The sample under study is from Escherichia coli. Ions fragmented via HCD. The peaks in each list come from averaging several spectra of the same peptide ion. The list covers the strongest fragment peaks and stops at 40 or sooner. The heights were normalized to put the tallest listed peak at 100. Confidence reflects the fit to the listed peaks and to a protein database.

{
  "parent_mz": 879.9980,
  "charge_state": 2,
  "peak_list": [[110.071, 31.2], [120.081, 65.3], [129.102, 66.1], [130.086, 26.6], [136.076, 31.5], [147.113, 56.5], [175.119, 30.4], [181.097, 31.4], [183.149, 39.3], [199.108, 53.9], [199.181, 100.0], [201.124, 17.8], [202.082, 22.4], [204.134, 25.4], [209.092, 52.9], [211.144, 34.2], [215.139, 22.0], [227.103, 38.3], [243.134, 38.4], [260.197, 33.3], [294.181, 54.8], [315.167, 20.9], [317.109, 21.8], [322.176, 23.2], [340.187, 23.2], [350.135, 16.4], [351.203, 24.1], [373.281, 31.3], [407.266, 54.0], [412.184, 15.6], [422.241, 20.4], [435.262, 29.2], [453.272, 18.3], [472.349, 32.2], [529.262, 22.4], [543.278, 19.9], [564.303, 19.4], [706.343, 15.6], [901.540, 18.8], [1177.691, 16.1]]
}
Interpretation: EPIIEYLNSN[Deamidated]IVLLK
Confidence: weak
Other contenders: EPIIEYLN[Deamidated]SNIVLLK - weak
Source protein: Aconitate hydratase B (acnB, P36683)
Residues: 614-628
Organism: Escherichia coli
Matched peaks for the first candidate: y1-H2O 129.102 | y1-NH3 130.086 | Y immonium 136.076 | y1 147.113 | a2 199.108 | b2-H2O 209.092 | b2 227.103 | y2 260.197 | int(LNS) 315.167 | int(NSN[Deamidated]) 317.109 | b3-H2O 322.176 | b3 340.187 | y3 373.281 | b4-H2O 435.262 | b4 453.272 | y4 472.349 | b5-H2O 564.303 | y8 901.540 | y10 1177.691